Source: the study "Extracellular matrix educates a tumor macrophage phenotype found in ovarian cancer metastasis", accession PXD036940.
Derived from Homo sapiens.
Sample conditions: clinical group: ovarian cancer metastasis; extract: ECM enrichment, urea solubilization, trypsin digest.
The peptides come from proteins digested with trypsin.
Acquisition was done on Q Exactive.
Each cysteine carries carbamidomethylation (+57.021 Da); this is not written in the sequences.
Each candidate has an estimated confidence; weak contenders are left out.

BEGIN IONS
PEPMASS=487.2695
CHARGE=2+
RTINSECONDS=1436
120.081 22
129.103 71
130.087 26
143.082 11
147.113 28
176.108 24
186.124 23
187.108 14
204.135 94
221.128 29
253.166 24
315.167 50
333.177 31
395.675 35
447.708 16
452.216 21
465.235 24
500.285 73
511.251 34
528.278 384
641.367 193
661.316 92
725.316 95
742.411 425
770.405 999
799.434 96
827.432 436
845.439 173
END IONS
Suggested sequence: LREEIEGK (moderate, 80%)
Observed mass: 972.524 Da
Peak assignments:
129.103: y1-H2O
130.087: y1-NH3
147.113: y1
186.124: y2-H2O
187.108: y2-NH3
204.135: y2
253.166: b2-NH3
315.167: y3-H2O
333.177: y3
500.285: a4
511.251: b4-NH3
528.278: b4
641.367: b5
742.411: a6
770.405: b6
799.434: a7
827.432: b7